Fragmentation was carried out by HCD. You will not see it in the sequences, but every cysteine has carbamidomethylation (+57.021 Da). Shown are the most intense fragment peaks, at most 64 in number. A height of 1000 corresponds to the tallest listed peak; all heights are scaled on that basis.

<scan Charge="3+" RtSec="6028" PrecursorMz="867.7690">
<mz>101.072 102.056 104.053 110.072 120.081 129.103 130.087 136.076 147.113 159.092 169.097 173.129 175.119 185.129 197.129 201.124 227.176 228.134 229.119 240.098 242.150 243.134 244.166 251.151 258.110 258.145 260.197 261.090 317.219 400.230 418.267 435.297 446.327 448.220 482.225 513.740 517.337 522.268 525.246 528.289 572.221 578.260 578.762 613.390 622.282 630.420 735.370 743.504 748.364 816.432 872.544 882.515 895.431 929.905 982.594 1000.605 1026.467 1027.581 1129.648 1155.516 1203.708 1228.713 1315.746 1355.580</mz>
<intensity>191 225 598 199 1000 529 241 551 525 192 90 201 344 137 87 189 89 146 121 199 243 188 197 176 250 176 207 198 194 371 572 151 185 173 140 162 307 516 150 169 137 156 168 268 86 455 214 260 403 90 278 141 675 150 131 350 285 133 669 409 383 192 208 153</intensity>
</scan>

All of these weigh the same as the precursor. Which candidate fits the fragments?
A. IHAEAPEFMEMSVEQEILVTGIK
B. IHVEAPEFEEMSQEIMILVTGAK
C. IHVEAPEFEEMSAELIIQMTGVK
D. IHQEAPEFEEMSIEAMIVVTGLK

Select A (IHAEAPEFMEMSVEQEILVTGIK). Series b and y, matched ions: 22 for A, 2 for B, 2 for C and 6 for D.

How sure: 0.99
Peak annotations: y_1 = 147.11, y_2 = 260.20, y_3 = 317.22, y_4 = 418.27, y_5 = 517.34, y_6 = 630.42, y_7 = 743.50, y_8 = 872.54, y_9 = 1000.61, y_10 = 1129.65, y_11 = 1228.71, y_12 = 1315.75, b_2 = 251.15, b_5 = 522.27, b_7 = 748.36, b_8 = 895.43, b_8++ = 448.22, b_9 = 1026.47, b_9++ = 513.74, b_10 = 1155.52, b_10++ = 578.26, b_16++ = 929.91, y_1-H2O = 129.10, y_1-NH3 = 130.09, y_4-NH3++ = 201.12, y_6-NH3 = 613.39, y_9-H2O = 982.59, b_12-H2O = 1355.58, internal AP = 169.10, internal IL = 227.18, internal VE = 229.12, internal EQ-H2O = 240.10, internal EI = 243.13, internal EQ = 258.11, internal VTG = 258.15, internal ME = 261.09, imm Q = 101.07, imm E = 102.06, imm M = 104.05, imm H = 110.07, imm F = 120.08, b_10++ M+1 = 578.76